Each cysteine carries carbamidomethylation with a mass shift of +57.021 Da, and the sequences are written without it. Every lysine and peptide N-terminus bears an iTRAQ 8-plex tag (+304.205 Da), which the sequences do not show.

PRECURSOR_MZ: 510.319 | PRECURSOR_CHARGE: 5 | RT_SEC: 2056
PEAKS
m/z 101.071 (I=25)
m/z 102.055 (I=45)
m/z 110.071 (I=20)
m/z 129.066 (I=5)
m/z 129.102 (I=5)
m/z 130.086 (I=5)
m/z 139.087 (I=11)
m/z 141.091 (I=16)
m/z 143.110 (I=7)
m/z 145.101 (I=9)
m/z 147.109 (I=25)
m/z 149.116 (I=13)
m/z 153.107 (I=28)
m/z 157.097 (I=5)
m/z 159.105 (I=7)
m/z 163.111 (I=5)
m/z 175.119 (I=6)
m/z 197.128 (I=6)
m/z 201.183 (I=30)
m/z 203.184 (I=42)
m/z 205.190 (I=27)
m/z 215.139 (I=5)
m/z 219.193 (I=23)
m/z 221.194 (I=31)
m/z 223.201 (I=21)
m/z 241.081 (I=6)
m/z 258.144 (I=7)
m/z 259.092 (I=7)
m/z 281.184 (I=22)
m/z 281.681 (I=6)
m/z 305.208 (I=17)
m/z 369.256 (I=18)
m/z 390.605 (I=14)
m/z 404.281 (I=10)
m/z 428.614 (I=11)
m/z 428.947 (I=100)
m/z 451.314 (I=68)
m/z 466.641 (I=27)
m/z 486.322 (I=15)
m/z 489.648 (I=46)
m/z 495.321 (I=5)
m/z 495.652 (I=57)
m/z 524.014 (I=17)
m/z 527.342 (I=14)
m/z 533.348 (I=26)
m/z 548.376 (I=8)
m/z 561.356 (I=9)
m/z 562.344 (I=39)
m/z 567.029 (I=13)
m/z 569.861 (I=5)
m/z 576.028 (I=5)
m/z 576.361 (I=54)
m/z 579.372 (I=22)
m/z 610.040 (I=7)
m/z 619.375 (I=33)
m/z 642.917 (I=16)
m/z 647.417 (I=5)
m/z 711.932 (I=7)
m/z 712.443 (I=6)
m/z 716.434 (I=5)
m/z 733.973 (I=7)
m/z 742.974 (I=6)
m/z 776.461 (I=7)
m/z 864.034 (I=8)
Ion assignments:
y1 +K: 451.314
y2 +Q: 579.372
b1++ +K: 369.256
b2+++ +K: 390.605
b3++ +D: 642.917
b3+++: 428.947
b4+++ +L: 466.641
b5++ +S: 742.974
b5+++: 495.652
b6+++ +L: 533.348
b7++ +E: 864.034
b7+++: 576.361
b8+++ +E: 619.375
y2-NH3: 562.344
b5-H2O++: 733.973
int. EE-H2O: 241.081
int. EE: 259.092
Imm-Q: 101.071
Imm-E: 102.055
tag ion: 305.208
Best match: KKDLSLEEIQK (prob. 0.99)
Chemical formula: C86[13C]28H199N27[15N]4O32
Share of listed intensity explained: 51%
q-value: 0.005
Precursor neutral mass: 2546.559 Da

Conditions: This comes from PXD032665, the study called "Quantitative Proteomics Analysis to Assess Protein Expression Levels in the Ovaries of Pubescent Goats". Source organism: Capra hircus. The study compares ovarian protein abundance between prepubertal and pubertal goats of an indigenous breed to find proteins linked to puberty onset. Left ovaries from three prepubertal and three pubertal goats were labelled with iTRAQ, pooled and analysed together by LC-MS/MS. Recorded for this sample: strain: Anhui white goat; material: ovary; itraq mix: prepubertal and pubertal ovaries. Cleaved with trypsin. Acquisition instrument: Q Exactive HF.